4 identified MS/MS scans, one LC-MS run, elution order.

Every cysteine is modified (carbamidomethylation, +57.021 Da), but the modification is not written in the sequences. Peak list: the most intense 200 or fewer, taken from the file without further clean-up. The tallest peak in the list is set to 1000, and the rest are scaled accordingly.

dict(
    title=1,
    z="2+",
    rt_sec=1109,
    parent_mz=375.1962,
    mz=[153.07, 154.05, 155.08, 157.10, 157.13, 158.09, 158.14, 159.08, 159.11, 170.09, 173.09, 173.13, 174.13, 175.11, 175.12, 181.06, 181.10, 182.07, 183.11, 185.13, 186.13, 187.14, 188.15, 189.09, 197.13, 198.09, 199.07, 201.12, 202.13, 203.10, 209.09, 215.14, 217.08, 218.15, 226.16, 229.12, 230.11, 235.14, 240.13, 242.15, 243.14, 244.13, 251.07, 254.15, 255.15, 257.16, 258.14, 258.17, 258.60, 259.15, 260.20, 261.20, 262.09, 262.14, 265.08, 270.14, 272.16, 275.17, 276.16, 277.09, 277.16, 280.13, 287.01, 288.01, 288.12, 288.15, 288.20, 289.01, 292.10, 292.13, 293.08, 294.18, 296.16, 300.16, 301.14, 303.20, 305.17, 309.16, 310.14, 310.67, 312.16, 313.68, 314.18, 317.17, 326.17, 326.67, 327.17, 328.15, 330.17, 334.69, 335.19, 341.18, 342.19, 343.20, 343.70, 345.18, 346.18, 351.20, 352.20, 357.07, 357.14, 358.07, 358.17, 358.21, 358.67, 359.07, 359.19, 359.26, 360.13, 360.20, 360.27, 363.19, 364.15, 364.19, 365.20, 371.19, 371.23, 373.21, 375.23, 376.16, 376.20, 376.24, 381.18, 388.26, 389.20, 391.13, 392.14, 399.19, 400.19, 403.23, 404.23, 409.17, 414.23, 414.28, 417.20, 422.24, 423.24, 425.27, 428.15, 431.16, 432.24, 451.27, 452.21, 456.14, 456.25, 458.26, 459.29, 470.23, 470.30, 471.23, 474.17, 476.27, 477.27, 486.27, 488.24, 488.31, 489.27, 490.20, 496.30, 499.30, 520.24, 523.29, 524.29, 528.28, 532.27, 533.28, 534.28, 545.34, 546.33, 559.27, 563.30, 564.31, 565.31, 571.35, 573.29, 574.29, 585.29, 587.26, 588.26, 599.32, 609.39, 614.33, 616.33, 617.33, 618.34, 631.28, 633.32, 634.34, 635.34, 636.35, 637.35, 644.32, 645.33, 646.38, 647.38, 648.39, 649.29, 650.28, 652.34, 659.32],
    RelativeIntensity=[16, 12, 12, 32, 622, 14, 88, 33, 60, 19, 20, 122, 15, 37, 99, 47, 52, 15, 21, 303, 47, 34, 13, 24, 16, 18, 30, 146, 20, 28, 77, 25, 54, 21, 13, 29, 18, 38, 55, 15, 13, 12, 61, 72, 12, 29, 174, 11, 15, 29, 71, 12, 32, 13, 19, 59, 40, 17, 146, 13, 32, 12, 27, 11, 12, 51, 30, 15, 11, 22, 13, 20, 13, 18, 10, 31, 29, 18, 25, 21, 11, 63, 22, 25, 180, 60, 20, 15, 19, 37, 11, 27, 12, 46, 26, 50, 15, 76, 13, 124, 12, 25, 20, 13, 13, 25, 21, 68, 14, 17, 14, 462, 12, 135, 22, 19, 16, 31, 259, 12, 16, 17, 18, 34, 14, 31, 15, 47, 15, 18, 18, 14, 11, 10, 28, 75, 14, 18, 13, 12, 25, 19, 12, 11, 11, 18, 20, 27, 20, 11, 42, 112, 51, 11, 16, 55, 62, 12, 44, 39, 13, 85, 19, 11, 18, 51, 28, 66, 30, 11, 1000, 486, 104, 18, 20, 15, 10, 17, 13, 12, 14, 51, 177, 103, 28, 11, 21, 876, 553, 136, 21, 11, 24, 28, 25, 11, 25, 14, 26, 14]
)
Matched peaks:
b2-H2O+: 209.09
y2+: 294.18
a3+: 300.16
b3-H2O+: 310.14
y6++: 310.67
b3+: 328.15
y3+: 351.20
y3+ isotope: 352.20
a4+: 371.19
b4-H2O+: 381.18
b4+: 399.19
b4+ isotope: 400.19
y4-H2O+: 404.23
y4+: 422.24
y4+ isotope: 423.24
y5+: 523.29
y5+ isotope: 524.29
Candidate: EPTAGFK
Estimated confidence: 0.90
PTMs: none
Chemical formula: C34H52N8O11
Precursor mass error: +3.1 ppm
Residues whose order the peaks leave open: F6-K7

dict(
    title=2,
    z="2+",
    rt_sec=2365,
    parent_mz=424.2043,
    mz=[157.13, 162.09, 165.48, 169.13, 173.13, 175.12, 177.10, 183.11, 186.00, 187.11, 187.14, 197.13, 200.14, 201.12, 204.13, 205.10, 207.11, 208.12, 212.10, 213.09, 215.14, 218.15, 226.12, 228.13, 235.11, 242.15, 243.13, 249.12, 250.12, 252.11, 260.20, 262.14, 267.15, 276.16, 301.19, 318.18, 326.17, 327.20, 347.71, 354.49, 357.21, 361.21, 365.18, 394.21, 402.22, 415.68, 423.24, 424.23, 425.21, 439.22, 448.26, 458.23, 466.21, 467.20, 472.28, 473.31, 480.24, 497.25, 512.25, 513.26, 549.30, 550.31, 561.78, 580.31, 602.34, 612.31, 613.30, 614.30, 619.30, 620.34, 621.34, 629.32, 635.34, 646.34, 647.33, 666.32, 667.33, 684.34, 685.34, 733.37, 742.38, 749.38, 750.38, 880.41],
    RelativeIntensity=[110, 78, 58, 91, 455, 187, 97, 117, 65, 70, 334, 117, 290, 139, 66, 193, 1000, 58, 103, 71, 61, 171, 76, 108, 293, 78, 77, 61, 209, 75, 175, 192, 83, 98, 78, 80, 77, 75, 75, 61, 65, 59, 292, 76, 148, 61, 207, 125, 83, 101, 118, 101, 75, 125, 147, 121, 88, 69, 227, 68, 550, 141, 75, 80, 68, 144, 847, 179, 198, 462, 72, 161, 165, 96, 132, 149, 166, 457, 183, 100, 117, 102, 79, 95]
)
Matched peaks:
y2-H2O+: 200.14
y2-NH3+: 201.12
a2+: 207.11
a2+ isotope: 208.12
y2+: 218.15
b2+: 235.11
y3-CH4SO+: 301.19
y3+: 365.18
y4-CH4SO+: 448.26
internal-ATFM[Oxidation]: 467.20
y4+: 512.25
y4+ isotope: 513.26
y5-CH4SO+: 549.30
y5-CH4SO+ isotope: 550.31
y5+: 613.30
y5+ isotope: 614.30
y6-CH4SO+: 620.34
y6-CH4SO+ isotope: 621.34
y6-H2O+: 666.32
y6+: 684.34
y6+ isotope: 685.34
Candidate: YATFM[Oxidation]AK
Estimated confidence: 0.99
PTMs: oxidation on M5
Chemical formula: C39H58N8O11S
Precursor mass error: -0.6 ppm
Residues whose order the peaks leave open: A6-K7

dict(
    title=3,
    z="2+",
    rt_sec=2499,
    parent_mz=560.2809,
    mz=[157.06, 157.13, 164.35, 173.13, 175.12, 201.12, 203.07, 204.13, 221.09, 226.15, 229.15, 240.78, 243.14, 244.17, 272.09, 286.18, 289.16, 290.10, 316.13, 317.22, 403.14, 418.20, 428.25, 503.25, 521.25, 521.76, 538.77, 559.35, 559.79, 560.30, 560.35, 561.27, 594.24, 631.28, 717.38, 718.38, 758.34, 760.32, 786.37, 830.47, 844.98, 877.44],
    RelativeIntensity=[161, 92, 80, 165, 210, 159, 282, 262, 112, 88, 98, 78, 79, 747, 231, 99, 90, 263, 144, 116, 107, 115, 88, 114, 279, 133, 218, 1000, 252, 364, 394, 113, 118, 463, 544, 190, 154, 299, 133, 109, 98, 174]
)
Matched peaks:
b2+: 203.07
y2-H2O+: 226.15
y2+: 244.17
b3-H2O+: 272.09
b3+: 290.10
y7+: 717.38
y7+ isotope: 718.38
y8+: 830.47
Candidate: SDSITESGVPK
Estimated confidence: 0.90
PTMs: none
Chemical formula: C46H78N12O20
Precursor mass error: +1.5 ppm
Residues whose order the peaks leave open: S1-D2, T5-V9, P10-K11

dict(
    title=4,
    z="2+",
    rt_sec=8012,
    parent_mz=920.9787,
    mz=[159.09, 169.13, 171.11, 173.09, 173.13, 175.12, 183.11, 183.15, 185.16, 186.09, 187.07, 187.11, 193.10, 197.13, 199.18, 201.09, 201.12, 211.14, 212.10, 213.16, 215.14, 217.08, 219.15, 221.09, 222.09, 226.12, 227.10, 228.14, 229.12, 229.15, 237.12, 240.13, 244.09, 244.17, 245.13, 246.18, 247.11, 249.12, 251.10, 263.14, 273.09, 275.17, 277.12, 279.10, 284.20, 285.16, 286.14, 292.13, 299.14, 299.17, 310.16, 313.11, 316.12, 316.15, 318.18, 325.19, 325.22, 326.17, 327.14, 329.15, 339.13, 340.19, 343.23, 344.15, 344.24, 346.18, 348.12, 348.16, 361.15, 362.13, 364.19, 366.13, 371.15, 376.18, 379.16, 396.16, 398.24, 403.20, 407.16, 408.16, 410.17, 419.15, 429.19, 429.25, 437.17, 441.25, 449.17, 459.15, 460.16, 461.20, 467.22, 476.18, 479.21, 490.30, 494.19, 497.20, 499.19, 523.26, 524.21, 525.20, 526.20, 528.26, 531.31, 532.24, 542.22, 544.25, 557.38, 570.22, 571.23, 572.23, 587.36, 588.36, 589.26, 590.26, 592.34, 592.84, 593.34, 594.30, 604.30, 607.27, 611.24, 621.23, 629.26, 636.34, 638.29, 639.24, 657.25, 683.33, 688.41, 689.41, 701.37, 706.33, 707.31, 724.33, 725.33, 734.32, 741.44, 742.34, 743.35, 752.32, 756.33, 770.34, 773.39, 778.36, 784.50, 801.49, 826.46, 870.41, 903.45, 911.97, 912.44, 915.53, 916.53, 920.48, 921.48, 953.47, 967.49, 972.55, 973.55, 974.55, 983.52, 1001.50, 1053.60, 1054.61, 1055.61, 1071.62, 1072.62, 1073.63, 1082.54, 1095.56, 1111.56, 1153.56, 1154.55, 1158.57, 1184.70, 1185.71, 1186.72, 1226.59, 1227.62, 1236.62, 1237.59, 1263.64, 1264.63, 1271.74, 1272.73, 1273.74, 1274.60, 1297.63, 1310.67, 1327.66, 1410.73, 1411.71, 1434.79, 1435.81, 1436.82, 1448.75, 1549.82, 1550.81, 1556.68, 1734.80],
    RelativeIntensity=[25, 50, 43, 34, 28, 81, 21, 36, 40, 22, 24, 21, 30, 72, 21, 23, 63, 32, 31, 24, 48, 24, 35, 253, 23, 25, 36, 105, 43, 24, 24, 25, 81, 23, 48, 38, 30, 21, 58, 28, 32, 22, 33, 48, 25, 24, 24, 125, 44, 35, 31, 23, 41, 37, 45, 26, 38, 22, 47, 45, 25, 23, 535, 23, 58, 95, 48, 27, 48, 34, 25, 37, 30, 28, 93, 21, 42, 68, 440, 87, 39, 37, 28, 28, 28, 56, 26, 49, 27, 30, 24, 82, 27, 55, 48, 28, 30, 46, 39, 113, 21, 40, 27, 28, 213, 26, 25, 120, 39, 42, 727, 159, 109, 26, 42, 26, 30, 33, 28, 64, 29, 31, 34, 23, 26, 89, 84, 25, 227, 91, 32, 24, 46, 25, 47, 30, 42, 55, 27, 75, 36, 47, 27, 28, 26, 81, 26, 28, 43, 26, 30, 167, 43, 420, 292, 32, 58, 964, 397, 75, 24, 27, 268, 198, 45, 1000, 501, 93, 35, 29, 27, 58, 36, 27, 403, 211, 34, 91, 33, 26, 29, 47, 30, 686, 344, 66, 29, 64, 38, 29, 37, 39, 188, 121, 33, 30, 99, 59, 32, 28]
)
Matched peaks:
internal-PV-CO: 169.13
internal-SI-CO: 173.13
internal-SI-H2O: 183.11
internal-IV-CO: 185.16
internal-AD: 187.07
a2+: 193.10
internal-PV: 197.13
internal-SI: 201.12
internal-IV: 213.16
internal-IT: 215.14
b2+: 221.09
b2+ isotope: 222.09
internal-NI: 228.14
y2-NH3+: 229.15
internal-GAD: 244.09
internal-PF: 245.13
y2+: 246.18
internal-YS: 251.10
internal-DY: 279.10
b3+: 292.13
y3-H2O+: 325.22
y3+: 343.23
y3+ isotope: 344.24
internal-TPF: 346.18
internal-DYS-H2O: 348.12
internal-YSI: 364.19
internal-DYS: 366.13
a4+: 379.16
b4+: 407.16
b4+ isotope: 408.16
internal-ADYS: 437.17
internal-PFPV: 441.25
internal-DYSI: 479.21
y4+: 490.30
a5+: 542.22
b5+: 570.22
y5+: 587.36
y5+ isotope: 588.36
a6+: 629.26
b6-H2O+: 639.24
b6+: 657.25
y6+: 688.41
y6+ isotope: 689.41
a7+: 742.34
a7+ isotope: 743.35
b7-H2O+: 752.32
b7+: 770.34
y7+: 801.49
p-H2O++: 911.97
y8+: 915.53
y8+ isotope: 916.53
y9+: 972.55
y9+ isotope: 973.55
y9+ 2nd isotope: 974.55
y10-H2O+: 1053.60
y10-H2O+ isotope: 1054.61
y10-H2O+ 2nd isotope: 1055.61
y10+: 1071.62
y10+ isotope: 1072.62
y10+ 2nd isotope: 1073.63
b11+: 1153.56
b11+ isotope: 1154.55
y11+: 1184.70
y11+ isotope: 1185.71
y11+ 2nd isotope: 1186.72
y12+: 1271.74
y12+ isotope: 1272.73
y12+ 2nd isotope: 1273.74
y13+: 1434.79
y14+: 1549.82
Candidate: YGADYSIVGNITPFPVK
Estimated confidence: 0.99
PTMs: none
Chemical formula: C87H129N19O25
Precursor mass error: +1.2 ppm
Residues whose order the peaks leave open: Y1-G2, V16-K17

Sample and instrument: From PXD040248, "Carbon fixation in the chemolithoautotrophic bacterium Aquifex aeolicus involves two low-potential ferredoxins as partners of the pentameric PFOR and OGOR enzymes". The sample was prepared from Aquifex aeolicus. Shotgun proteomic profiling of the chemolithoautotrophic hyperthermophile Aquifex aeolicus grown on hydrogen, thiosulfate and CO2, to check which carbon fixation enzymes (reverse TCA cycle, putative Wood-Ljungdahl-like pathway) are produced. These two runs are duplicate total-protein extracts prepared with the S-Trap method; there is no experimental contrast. The proteins were cleaved with trypsin. The instrument was Q Exactive, and the fragmentation method was HCD.